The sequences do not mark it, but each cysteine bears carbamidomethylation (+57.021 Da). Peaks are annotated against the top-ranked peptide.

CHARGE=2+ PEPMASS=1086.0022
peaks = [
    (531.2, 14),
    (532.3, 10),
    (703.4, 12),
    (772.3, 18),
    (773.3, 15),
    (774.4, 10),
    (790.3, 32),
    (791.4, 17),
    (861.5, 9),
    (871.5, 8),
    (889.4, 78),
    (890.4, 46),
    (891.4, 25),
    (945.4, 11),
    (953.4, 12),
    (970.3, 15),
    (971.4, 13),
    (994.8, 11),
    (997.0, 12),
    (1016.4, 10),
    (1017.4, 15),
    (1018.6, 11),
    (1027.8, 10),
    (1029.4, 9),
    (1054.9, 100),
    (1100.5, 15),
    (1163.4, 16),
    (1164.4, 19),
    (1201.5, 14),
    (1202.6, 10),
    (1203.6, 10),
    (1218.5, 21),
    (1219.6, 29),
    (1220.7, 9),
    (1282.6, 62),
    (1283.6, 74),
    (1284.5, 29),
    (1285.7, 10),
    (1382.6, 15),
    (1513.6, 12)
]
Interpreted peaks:
  970.3 y8
  1282.6 y11 +PSK
  531.2 b5
  790.3 b7 +KM
  889.4 b8 +V
  1201.5 b11 +PSK
  772.3 b7-H2O
  871.5 b8-H2O
  791.4 b7 M+1
  890.4 b8 M+1
  1202.6 b11 M+1
Leading candidate: DACIAKMVPSKPM(+15.99)CVEAFT
Probability correct: 90%
Mods: oxidation on M13; Molecular formula: C92H151N23O29S4; Calculated mass: 2169.9931 Da; Precursor mass error: -1.5 ppm; Intensity explained: 36%; Bonds covered: 4 of 18; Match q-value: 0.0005; Order not fixed by the main ion series: D1-A5, K6-M7, P9-K11, P12-T19

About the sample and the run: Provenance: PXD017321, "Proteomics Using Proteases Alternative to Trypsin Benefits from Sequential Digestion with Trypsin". Species sampled: Schizosaccharomyces pombe OY26. Sample details: strain: oy26; material: whole cell lysate; extract: in-gel digest with AspN. Digested with Asp-N. Fragment spectra were generated by CID and measured on LTQ Orbitrap Elite. MS2 resolution: low (0.5 m/z tolerance).